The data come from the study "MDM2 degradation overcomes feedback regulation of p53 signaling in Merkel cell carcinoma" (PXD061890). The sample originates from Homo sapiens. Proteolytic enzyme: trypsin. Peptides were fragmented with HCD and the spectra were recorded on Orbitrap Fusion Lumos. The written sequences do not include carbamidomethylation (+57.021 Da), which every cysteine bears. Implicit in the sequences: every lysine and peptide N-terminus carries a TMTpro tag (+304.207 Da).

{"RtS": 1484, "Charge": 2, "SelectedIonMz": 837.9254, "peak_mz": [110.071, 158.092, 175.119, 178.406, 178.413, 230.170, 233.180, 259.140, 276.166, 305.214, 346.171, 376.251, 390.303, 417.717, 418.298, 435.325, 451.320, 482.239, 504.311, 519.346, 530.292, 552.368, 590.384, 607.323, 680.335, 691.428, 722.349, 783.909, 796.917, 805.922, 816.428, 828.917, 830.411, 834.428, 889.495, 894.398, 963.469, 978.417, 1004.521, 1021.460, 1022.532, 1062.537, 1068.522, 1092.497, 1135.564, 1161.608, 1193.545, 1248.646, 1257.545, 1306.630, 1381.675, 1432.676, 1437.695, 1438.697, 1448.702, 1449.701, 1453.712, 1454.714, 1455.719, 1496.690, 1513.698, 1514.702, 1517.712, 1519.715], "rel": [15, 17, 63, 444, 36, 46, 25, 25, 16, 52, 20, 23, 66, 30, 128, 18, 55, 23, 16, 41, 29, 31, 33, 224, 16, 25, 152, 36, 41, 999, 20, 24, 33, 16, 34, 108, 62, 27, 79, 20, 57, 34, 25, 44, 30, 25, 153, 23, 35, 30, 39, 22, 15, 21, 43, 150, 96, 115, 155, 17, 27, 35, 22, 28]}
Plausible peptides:
1. ITATM(ox)DDMLSTR (prob. 99%)
PTMs: oxidation on M5
Chemical formula: C62[13C]7H120N16[15N]2O25S2
Monoisotopic mass: 1673.8289 Da
Error: +4.4 ppm
Intensity explained: 54%
Organism: Homo sapiens
Order taken from the database: M5-D6, M8-S10
Labelled peaks:
- 158.092: y1-NH3
- 175.119: y1
- 259.140: y2-NH3
- 276.166: y2
- 305.214: tag ion
- 346.171: y3-NH3
- 390.303: a1
- 418.298: b1
- 519.346: b2
- 590.384: b3
- 607.323: y5
- 691.428: b4
- 722.349: y6
- 805.922: prec-CH4SO²⁺
- 828.917: prec-H2O²⁺
- 889.495: b6-CH4SO
- 1004.521: b7-CH4SO
- 1021.460: y9-CH4SO
- 1068.522: b7
- 1092.497: y10-CH4SO
- 1135.564: b8-CH4SO
- 1193.545: y11-CH4SO
- 1248.646: b9-CH4SO
- 1257.545: y11
- 1381.675: b10-H2O